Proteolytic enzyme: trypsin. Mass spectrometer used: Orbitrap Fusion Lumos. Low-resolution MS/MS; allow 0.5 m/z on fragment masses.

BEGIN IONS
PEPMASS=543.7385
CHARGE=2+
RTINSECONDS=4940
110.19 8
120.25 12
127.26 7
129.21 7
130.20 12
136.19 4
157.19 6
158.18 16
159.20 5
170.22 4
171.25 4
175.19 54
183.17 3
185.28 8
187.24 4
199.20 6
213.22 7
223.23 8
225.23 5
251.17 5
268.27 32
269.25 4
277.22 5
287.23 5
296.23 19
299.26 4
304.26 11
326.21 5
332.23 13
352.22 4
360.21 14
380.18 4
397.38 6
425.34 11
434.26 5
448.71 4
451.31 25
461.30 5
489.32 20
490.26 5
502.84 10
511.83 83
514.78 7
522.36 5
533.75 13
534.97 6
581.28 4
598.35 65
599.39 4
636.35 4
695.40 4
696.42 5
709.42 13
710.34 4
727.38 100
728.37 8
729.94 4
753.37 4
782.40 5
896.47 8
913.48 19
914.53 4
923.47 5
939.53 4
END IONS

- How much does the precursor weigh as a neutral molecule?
  M = (m/z − 1.00728) × 2 = 1085.462 Da.

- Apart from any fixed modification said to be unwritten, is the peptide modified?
  Yes: acetylation on the N-terminus.

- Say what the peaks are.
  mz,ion
175.19,y1
304.26,y2
451.31,y3
598.35,y4
727.38,y5
913.48,y6
360.21,b2
489.32,b3
636.35,b4
157.19,y1-H2O
158.18,y1-NH3
287.23,y2-NH3
434.26,y3-NH3
581.28,y4-NH3
709.42,y5-H2O
896.47,y6-NH3
332.23,a2
461.30,a3
120.25,Imm-F
490.26,b3 isotope
599.39,y4 isotope
728.37,y5 isotope
914.53,y6 isotope

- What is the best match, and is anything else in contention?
  [+42.0106]-MWEFFER - 99%

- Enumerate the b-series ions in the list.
  b2, b3 and b4.

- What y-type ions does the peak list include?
  y1, y2, y3, y4, y5 and y6.